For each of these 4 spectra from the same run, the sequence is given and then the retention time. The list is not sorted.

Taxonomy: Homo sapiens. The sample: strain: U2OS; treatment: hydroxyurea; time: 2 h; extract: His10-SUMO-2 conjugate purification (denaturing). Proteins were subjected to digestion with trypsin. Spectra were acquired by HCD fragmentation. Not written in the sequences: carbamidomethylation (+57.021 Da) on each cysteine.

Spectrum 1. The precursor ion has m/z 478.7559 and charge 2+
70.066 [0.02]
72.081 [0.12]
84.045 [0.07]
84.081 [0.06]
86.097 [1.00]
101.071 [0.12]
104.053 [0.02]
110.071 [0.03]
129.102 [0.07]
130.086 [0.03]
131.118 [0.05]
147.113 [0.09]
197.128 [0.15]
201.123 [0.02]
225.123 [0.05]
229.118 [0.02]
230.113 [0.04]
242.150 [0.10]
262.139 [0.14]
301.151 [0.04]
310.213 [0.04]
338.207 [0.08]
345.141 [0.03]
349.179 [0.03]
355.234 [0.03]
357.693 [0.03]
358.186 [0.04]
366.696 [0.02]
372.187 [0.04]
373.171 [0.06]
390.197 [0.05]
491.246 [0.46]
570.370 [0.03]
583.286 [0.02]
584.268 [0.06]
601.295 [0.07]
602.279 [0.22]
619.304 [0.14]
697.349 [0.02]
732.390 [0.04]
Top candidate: (pyro)-QLLQTQDK
Probability correct: 99%
Not ruled out: n/a
Ions assigned: 84.05 is a1, 84.08 is imm K-17, 86.10 is imm L/I, 101.07 is imm Q, 129.10 is y1-18, 130.09 is y1-17, 147.11 is y1, 197.13 is a2, 225.12 is b2, 230.11 is QT internal, 242.15 is LQ internal, 262.14 is y2, 301.15 is y5-18^2, 310.21 is a3, 338.21 is b3, 345.14 is TQD internal, 355.23 is LLQ internal, 357.69 is y6-18^2, 358.19 is y6-17^2, 366.70 is y6^2, 372.19 is y3-18, 373.17 is y3-17, 390.20 is y3, 491.25 is y4, 601.30 is y5-18, 602.28 is y5-17, 619.30 is y5, 732.39 is y6
Elution time: 42.2 minutes

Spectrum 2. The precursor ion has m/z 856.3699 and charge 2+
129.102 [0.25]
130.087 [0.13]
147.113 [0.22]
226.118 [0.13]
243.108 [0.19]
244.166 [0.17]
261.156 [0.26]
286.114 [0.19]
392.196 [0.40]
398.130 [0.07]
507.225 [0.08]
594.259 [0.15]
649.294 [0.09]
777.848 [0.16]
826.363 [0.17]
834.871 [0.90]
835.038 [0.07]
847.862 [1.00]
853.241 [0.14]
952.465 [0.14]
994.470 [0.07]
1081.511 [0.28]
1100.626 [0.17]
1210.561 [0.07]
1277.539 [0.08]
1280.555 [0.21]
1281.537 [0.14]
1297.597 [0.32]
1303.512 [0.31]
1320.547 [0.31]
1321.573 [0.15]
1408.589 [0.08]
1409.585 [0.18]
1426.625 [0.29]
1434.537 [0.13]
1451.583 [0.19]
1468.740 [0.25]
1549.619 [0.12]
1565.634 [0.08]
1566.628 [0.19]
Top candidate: (carb)-NQESESMRLSDMNK
Probability correct: 99%
Not ruled out: n/a
Ions assigned: 129.10 is y1-18, 130.09 is y1-17, 147.11 is y1, 261.16 is y2, 286.11 is b2, 392.20 is y3, 398.13 is b3-17, 507.23 is y4, 594.26 is y5, 649.29 is y11^2, 777.85 is y13^2, 847.86 is prec-17^2, 994.47 is y8, 1081.51 is y9, 1210.56 is y10, 1280.56 is y11-17, 1297.60 is y11, 1303.51 is b11-17, 1320.55 is b11, 1409.59 is y12-17, 1426.63 is y12, 1434.54 is b12-17, 1451.58 is b12, 1565.63 is b13
Elution time: 40.8 minutes

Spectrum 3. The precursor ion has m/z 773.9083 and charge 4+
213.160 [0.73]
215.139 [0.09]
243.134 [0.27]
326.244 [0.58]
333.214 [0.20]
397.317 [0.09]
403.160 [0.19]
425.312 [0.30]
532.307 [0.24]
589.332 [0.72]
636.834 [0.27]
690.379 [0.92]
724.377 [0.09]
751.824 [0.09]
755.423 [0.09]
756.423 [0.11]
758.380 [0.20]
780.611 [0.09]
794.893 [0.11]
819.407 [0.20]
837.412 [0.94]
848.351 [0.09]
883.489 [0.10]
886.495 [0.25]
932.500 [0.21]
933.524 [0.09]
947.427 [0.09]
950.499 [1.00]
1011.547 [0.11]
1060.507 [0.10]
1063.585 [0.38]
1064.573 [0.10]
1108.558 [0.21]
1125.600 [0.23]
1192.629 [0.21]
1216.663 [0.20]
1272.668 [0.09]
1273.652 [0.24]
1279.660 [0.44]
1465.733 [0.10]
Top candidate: VLLVSDQQQNFLELWSEILM(ox)TGGAASVK
Probability correct: 99%
Not ruled out: n/a
Ions assigned: 213.16 is b2, 215.14 is LE-28 internal, 243.13 is LE internal, 326.24 is b3, 333.21 is y3, 397.32 is a4, 403.16 is WSE internal, 425.31 is b4, 532.31 is y6, 589.33 is y7, 690.38 is y8, 724.38 is y14-18^2, 755.42 is b7, 819.41 is y9-18, 837.41 is y9, 883.49 is b8, 886.50 is y10-64, 932.50 is y10-18, 950.50 is y10, 1011.55 is b9, 1063.59 is y11, 1108.56 is b10-17, 1125.60 is b10, 1192.63 is y12, 1272.67 is b11, 1279.66 is y13, 1465.73 is y14
Elution time: 102.3 minutes

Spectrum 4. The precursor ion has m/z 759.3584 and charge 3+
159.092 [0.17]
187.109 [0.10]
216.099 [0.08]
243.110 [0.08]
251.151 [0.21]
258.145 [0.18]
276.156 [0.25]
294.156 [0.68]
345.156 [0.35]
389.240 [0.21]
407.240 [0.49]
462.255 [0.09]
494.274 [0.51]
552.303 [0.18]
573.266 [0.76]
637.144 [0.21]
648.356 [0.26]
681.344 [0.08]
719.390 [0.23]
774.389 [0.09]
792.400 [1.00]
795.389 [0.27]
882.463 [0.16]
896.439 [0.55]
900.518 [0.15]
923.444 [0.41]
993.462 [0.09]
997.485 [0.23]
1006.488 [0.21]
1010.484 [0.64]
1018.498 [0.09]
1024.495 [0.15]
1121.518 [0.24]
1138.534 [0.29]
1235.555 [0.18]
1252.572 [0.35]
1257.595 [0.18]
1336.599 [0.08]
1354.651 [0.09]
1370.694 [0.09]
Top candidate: (carb)-LHISPSNMTNQNTNEYLEK
Probability correct: 99%
Not ruled out: n/a
Ions assigned: 216.10 is TN internal, 243.11 is NQ internal, 251.15 is HI internal, 258.15 is y2-18, 276.16 is y2, 294.16 is b2, 389.24 is y3, 407.24 is b3, 494.27 is b4, 552.30 is y4, 681.34 is y5, 774.39 is b7-18, 792.40 is b7, 795.39 is y6, 896.44 is y7, 923.44 is b8, 993.46 is y8-17, 1006.49 is b9-18, 1010.48 is y8, 1024.50 is b9, 1121.52 is b10-17, 1138.53 is b10, 1235.56 is y10-17, 1252.57 is y10, 1336.60 is y11-17
Elution time: 61.4 minutes